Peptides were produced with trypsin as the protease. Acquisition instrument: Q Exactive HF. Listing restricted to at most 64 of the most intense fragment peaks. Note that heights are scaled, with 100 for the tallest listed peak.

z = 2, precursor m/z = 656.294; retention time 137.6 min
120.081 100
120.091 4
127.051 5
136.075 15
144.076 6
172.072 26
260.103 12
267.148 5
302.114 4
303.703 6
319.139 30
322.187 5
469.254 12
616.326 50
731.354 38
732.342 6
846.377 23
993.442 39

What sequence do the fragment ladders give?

In neutral form, the 2+ precursor at m/z 656.294 has a mass of 1310.573 Da.

y series | from C-terminus | start H2O + H+ (19.018):
y2 322.187: +303.169 = a gap that may be F + R (this step gives no order)
y3 469.254: +147.067 = F
y4 616.326: +147.072 = F
y5 731.354: +115.028 = maybe D
y6 846.377: +115.023 = D
y7 993.442: +147.065 = F
From the final y ion to the full peptide (MH+): 318.14 = a gap of unknown composition

Start at 1.007 (a proton) and follow the b series from the N-terminus:
b2 172.072: +171.065 = a gap that may be G + N (this step gives no order)
b3 319.139: +147.067 = F

The steps fix [171.065 Da]FFD[115.028 Da]FF[303.169 Da], where a mass stands for residues that they leave open.

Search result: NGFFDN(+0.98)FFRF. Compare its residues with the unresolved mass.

171.065: NG, 171.064 by calculation
115.028: N(+0.98), 115.027 by calculation
303.169: RF, 303.170 by calculation
Whole peptide: calculated 1310.572 Da, measured 1310.573.

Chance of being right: 99%
Identified fragments:
* 120.081 = F immonium
* 144.076 = a2
* 172.072 = b2
* 302.114 = b3-NH3
* 319.139 = b3
* 322.187 = y2
* 469.254 = y3
* 616.326 = y4
* 731.354 = y5
* 846.377 = y6
* 993.442 = y7